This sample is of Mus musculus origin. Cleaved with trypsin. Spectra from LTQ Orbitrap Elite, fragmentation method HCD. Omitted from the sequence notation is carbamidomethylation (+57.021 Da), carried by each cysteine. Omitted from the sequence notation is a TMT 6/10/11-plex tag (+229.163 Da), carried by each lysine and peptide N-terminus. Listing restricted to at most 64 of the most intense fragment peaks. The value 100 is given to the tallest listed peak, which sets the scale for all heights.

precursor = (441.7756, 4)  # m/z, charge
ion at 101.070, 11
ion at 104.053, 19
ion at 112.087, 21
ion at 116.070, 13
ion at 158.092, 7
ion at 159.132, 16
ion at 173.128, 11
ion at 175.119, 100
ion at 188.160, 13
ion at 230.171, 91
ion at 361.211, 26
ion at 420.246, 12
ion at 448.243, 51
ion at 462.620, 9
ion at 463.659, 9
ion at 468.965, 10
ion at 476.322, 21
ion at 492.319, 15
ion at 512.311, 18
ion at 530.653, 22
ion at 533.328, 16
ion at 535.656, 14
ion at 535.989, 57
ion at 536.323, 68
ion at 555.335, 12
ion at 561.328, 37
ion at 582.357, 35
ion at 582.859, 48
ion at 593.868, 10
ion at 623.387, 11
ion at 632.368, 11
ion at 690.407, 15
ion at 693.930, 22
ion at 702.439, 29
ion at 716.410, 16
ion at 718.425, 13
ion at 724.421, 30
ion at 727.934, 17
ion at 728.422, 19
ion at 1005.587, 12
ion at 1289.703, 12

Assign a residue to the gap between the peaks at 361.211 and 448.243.
The residue matching the gap of 87.032 is serine (S), residue mass 87.032.

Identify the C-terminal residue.
R, arginine.

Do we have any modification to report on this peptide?
No, there is none to report.

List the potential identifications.
MSLAQKKDR, probability 0.99

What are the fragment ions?
* 101.070 = immonium Q
* 104.053 = immonium M
* 112.087 = immonium R-NH3
* 158.092 = y(1)-NH3
* 175.119 = y(1)
* 230.171 = tag ion
* 361.211 = b(1)
* 420.246 = a(2)
* 448.243 = b(2)
* 492.319 = b(7)+++
* 533.328 = a(3)
* 561.328 = b(3)
* 593.868 = y(6)-NH3++
* 632.368 = b(4)
* 693.930 = y(8)-NH3++
* 702.439 = y(8)++

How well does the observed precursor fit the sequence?
A theoretical m/z of 441.7747 puts the error at +2.1 ppm.

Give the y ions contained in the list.
y1 and y8.

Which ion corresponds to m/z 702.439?
You are looking at y(8)++ at m/z 702.439, which corresponds to the last 8 residues (SLAQKKDR), charge 2+.

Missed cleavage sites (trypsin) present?
2, C-terminal to K6 and K7.